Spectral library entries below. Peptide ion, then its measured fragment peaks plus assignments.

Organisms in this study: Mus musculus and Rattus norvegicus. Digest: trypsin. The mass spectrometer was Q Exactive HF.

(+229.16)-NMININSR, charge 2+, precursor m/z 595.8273
[110.071, 105]
[158.092, 139] = y1-NH3
[167.054, 145]
[175.118, 370] = y1
[176.159, 94]
[180.101, 169]
[186.152, 130]
[188.158, 134]
[200.138, 102]
[228.133, 96]
[230.169, 999] = intact tag
[239.093, 170]
[285.008, 426]
[286.008, 148]
[287.005, 383]
[299.060, 200]
[300.059, 158]
[301.056, 104]
[344.211, 348] = b1
[355.068, 254]
[357.064, 375]
[376.272, 131]
[420.989, 126]
[447.256, 141] = a2
[475.251, 302] = b2
[494.793, 132]
[574.010, 583]
[574.344, 482]
[574.679, 252]
[587.315, 138] = parent-NH3++
[588.331, 132] = b3
[702.375, 191] = b4
[782.953, 111]
[783.454, 142]
[814.470, 155]
[815.468, 272] = b5
[929.497, 148] = b6
[1032.516, 114]
[1033.519, 284]
[1036.531, 161]
Probability correct: 0.99

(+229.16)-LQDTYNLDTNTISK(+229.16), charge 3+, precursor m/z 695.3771
[136.075, 396] = imm(Y)
[188.158, 56]
[197.127, 65]
[198.086, 52] = internal TN-H2O
[216.096, 89] = internal TN
[225.122, 69]
[228.133, 54] = internal NL
[230.169, 589] = intact tag
[299.133, 58]
[308.159, 189]
[315.257, 138] = a1
[326.169, 195]
[343.252, 197] = b1
[360.278, 46]
[376.273, 295] = y1
[379.195, 163]
[397.206, 259]
[404.723, 59]
[463.305, 999] = y2
[471.310, 148] = b2
[510.289, 87]
[539.290, 47]
[576.388, 329] = y3
[586.336, 515] = b3
[643.357, 51]
[669.374, 98] = b4-H2O
[677.435, 137] = y4
[687.383, 341] = b4
[737.853, 51]
[744.440, 192]
[745.866, 93]
[791.480, 91] = y5
[808.439, 268]
[822.453, 53] = a5
[850.446, 151] = b5
[879.474, 61]
[964.488, 323] = b6
[1007.550, 46] = y7
[1077.569, 80] = b7
[1192.600, 158] = b8
Probability correct: 0.99

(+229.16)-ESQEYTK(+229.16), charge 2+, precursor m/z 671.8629
[110.071, 25]
[112.087, 20]
[115.086, 19]
[136.075, 41] = imm(Y)
[158.092, 34]
[173.149, 28]
[175.118, 46]
[186.152, 49]
[188.159, 48]
[192.101, 24]
[212.102, 25]
[213.086, 25]
[216.097, 41] = internal SQ
[230.169, 999] = intact tag
[331.216, 181] = a1
[359.210, 402] = b1
[361.023, 51]
[376.274, 178] = y1
[418.247, 111] = a2
[446.242, 186] = b2
[463.269, 57]
[477.322, 60] = y2
[529.279, 38]
[546.304, 93] = a3
[574.299, 114] = b3
[607.323, 88]
[640.385, 117] = y3
[649.850, 98]
[662.858, 134] = parent-H2O++
[675.344, 47] = a4
[703.341, 146] = b4
[769.427, 116] = y4
[866.404, 137] = b5
[897.484, 42] = y5
[967.464, 43]
[984.519, 186] = y6
[1113.562, 94]
[1184.595, 219]
[1185.592, 293]
[1188.601, 385]
Probability correct: 0.99